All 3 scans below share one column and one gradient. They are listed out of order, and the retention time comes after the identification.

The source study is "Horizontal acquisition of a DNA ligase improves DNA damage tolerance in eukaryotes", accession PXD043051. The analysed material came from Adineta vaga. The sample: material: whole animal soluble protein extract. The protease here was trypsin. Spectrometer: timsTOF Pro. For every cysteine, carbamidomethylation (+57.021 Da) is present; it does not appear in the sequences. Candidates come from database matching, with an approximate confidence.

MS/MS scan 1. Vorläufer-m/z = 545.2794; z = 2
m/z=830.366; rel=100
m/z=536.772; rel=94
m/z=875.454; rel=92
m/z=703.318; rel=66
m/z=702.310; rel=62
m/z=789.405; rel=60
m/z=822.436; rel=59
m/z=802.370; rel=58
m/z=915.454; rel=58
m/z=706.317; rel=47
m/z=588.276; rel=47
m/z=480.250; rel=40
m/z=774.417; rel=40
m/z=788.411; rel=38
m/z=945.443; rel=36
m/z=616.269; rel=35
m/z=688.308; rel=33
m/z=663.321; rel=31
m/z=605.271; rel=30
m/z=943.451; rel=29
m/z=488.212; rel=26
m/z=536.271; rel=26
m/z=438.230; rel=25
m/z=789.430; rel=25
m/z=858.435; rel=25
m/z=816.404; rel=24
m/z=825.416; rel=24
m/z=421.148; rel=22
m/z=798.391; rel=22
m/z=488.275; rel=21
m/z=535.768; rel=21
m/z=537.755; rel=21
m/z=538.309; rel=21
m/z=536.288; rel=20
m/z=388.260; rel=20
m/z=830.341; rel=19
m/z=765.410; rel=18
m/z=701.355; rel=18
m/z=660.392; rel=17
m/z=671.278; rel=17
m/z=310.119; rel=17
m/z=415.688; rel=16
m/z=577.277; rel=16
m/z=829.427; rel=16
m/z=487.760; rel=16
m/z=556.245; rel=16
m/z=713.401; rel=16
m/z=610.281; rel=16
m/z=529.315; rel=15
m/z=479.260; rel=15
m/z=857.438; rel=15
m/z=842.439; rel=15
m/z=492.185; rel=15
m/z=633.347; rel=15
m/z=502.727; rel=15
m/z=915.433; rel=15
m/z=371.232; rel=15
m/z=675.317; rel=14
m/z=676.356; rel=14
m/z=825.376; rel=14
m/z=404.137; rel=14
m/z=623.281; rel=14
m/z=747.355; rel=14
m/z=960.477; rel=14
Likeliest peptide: DVTDRDQIK (99%)
Labelled peaks: 371.232 is y3-NH3; 388.260 is y3; 415.688 is b7++; 438.230 is y7++; 479.260 is y8-NH3++; 487.760 is y8++; 488.212 is int(TDRD); 536.271 is precursor-H2O++; 536.772 is precursor-NH3++; 702.310 is b6; 774.417 is y6; 802.370 is a7; 830.366 is b7; 857.438 is y7-H2O; 858.435 is y7-NH3; 875.454 is y7; 915.454 is a8; 943.451 is b8
RT: 17.1 min

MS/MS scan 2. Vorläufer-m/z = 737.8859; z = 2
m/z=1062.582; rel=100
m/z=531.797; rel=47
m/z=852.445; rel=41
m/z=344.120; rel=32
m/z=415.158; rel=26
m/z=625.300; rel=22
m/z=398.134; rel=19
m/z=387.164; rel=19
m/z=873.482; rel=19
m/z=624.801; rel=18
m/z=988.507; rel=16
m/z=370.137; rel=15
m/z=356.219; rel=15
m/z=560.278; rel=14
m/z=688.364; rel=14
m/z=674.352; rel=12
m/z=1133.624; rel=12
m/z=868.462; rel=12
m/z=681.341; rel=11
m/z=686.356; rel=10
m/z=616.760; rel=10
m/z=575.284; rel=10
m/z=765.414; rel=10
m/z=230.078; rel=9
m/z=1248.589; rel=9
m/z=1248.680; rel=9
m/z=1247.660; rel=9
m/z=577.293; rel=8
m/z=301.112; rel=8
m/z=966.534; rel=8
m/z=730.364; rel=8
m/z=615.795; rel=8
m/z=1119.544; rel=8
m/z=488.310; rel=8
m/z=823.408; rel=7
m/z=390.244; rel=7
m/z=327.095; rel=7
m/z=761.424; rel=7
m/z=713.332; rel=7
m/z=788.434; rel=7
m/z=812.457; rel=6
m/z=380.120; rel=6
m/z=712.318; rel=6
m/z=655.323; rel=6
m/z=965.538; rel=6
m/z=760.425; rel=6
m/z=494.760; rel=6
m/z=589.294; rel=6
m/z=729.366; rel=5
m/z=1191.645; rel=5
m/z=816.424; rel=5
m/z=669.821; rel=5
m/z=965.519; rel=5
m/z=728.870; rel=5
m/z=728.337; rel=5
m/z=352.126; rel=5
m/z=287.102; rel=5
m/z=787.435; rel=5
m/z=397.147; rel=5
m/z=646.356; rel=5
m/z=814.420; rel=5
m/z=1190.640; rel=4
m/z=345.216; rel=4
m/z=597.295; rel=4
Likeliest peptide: LIEMN[Deamidated]GKVDDAIR (99%)
Labelled peaks: 356.219 is b3; 494.760 is y9++; 560.278 is y10++; 589.294 is y5; 615.795 is y11-H2O++; 624.801 is y11++; 625.300 is y11++ 13C; 681.341 is y12++; 688.364 is y6; 729.366 is precursor-NH3++; 868.462 is b8-H2O; 873.482 is y8; 988.507 is y9; 1119.544 is y10; 1248.589 is y11
RT: 44.2 min

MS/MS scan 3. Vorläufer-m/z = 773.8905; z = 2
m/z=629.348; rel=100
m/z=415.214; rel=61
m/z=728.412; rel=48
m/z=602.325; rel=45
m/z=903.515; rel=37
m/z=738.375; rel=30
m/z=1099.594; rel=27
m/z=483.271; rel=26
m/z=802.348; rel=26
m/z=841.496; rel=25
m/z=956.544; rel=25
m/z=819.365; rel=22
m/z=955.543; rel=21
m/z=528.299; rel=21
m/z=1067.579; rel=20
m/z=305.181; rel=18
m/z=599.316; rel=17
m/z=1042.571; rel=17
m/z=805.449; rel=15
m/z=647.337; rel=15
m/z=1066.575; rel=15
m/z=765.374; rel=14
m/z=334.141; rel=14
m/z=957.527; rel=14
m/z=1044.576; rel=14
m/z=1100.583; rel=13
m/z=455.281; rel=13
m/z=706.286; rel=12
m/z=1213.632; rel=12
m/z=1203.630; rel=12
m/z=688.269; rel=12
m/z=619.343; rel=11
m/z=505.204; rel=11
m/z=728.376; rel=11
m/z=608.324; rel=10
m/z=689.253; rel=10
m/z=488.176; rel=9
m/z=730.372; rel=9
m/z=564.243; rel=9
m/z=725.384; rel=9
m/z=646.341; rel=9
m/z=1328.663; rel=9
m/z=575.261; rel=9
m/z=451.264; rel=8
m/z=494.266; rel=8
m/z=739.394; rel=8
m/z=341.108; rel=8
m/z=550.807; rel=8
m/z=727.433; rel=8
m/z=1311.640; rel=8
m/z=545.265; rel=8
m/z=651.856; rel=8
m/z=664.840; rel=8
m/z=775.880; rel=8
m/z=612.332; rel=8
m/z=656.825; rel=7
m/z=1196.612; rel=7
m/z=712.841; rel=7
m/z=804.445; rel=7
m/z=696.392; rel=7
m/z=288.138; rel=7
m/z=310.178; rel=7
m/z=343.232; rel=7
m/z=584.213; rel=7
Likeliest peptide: AFDNGSNLVTLHMK (99%)
Labelled peaks: 334.141 is b3; 415.214 is y3; 451.264 is int(VTLH); 488.176 is b5-NH3; 505.204 is b5; 528.299 is y4; 629.348 is y5; 664.840 is y12++; 688.269 is b7-H2O; 689.253 is b7-NH3; 706.286 is b7; 728.412 is y6; 738.375 is y13++; 765.374 is precursor-NH3++; 802.348 is b8-NH3; 819.365 is b8; 841.496 is y7; 955.543 is y8; 956.544 is y8 13C; 1042.571 is y9; 1099.594 is y10; 1196.612 is y11-NH3; 1213.632 is y11; 1311.640 is y12-NH3; 1328.663 is y12
RT: 57.1 min